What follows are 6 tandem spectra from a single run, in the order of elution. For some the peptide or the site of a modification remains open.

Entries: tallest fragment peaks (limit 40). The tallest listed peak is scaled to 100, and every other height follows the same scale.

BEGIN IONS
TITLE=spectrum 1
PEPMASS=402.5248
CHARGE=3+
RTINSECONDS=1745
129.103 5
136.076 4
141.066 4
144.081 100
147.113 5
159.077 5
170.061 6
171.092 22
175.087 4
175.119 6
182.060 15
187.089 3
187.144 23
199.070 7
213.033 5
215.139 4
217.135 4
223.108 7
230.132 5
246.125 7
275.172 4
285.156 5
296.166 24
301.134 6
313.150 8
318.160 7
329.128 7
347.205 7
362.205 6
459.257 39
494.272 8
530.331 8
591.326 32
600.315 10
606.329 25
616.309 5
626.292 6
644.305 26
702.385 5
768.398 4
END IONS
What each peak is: 175.12: y1 +R, 768.40: y6, 159.08: a2, 136.08: imm Y
Interpretation: GESYEDLVHR selected as M+1 (prob. 25%)

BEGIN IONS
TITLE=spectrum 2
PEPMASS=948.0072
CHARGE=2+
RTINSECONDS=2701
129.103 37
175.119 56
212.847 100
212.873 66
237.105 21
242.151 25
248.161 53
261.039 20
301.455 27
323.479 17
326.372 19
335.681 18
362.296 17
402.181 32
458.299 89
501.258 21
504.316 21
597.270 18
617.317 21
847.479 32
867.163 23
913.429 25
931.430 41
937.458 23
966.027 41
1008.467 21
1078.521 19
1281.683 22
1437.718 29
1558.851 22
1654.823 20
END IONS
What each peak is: 248.16: y2 +TK, 458.30: y4 +PL, 1281.68: y11, 242.15: b2 +IQ, 402.18: b3 +C[Carbamidomethyl], 937.46: b7, 1437.72: b12, 129.10: y1-H2O
Interpretation: IQC[Carbamidomethyl]LVEH[Carbamidomethyl]ASLTQPLTK (prob. 30%); or IQC[Carbamidomethyl]LVE[Carbamidomethyl]HASLTQPLTK (prob. 10%)

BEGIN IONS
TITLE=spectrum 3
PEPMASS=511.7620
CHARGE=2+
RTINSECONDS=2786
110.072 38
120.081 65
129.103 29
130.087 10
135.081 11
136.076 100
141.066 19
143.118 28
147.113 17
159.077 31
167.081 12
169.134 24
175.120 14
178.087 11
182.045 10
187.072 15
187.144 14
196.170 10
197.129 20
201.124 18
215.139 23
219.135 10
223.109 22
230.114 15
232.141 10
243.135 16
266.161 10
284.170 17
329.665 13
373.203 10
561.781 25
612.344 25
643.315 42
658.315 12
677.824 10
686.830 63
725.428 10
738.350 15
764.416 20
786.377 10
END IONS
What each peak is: 219.14: y2 +IS, 243.14: b2 +IE, 201.12: y2-H2O, 658.32: b6-H2O, 786.38: b7-H2O, 215.14: a2, 120.08: imm F
Interpretation: IEGFQTQIS (prob. 55%)

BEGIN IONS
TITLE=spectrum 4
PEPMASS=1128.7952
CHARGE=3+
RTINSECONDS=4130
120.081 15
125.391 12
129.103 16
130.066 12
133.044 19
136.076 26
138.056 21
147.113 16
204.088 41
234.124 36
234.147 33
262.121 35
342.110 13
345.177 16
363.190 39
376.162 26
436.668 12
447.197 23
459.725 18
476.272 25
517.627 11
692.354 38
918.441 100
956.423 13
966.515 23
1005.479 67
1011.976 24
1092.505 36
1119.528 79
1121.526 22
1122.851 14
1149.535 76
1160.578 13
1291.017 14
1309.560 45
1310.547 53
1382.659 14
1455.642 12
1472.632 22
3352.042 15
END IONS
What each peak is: 147.11: y1 +K, 234.15: y2 +S, 363.19: y3 +E, 476.27: y4 +I, 692.35: y6 +SE, 918.44: y8 +PE, 459.73: y8²⁺, 1005.48: y9 +S, 1092.51: y10 +S, 1149.54: y11 +G, 1309.56: y12 +C[Carbamidomethyl], 1472.63: y13 +Y, 262.12: b2 +FN, 129.10: y1-H2O, 345.18: y3-H2O, 234.12: a2, 120.08: imm F, 133.04: imm C(cam), 136.08: imm Y
Interpretation: FNAGWC[Carbamidomethyl]TVGASSNPC[Carbamidomethyl]SDTYC[Carbamidomethyl]GSSPESEIESK (prob. 90%)
Precursor error: -0.4 ppm
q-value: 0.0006
Source protein: Carboxypeptidase B (cpb1, F1QJN9)
Organism: Danio rerio

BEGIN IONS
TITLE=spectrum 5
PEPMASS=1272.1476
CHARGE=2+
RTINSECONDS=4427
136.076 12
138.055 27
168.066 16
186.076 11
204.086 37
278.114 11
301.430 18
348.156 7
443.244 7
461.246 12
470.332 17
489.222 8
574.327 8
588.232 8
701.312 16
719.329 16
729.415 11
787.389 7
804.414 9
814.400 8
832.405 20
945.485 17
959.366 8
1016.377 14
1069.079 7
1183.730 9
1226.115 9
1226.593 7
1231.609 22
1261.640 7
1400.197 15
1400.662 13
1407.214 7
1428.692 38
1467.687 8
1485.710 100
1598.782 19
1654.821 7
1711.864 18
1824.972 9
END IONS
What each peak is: 470.33: y4, 729.42: y7 +GSD, 1485.71: y13, 1598.78: y14 +L, 1711.86: y15 +L, 1824.97: y16 +I, 719.33: b6, 832.41: b7 +I, 945.49: b8 +L, 1467.69: y13-H2O, 588.23: b5-H2O, 701.31: b6-H2O, 814.40: b7-H2O, 804.41: a7, 348.16: internal LSM[Oxidation]
Interpretation: EELSM[Oxidation]LILLPEETQD[Carbamidomethyl]GSDPLLK (prob. 15%); or EELSM[Oxidation]LILLPEE[Carbamidomethyl]TQDGSDPLLK (prob. 10%); or EELSM[Oxidation]LILLPE[Carbamidomethyl]ETQDGSDPLLK (prob. 10%); or EELSM[Oxidation]LILLPEETQDGSD[Carbamidomethyl]PLLK (prob. 5%)

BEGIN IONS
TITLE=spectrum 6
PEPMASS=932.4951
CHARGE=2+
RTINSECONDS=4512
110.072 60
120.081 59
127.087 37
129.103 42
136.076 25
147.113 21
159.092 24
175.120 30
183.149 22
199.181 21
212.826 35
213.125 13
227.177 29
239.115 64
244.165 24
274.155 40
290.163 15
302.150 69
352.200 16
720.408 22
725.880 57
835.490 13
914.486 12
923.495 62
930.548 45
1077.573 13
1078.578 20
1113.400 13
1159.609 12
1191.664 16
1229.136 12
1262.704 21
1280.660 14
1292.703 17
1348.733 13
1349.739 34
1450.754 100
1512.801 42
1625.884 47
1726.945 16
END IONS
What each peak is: 175.12: y1 +R, 1077.57: y9, 1348.73: y12 +SAL, 239.12: b2 +HT, 352.20: b3 +I, 914.49: b8, 923.50: prec-NH3²⁺, 110.07: imm H, 120.08: imm F, 136.08: imm Y, 1078.58: y9 13C, 1349.74: y12 13C
Interpretation: HTIYSALQDFAQVTLR selected as M+1 (prob. 70%)

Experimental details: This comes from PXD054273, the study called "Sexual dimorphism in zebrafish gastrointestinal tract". The sample was taken from Danio rerio. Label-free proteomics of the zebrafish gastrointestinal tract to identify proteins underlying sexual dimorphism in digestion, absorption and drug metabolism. Sample conditions: material: gastrointestinal tract. The protein sample was treated with trypsin for digestion. Fragmentation: HCD; instrument: Q Exactive HF.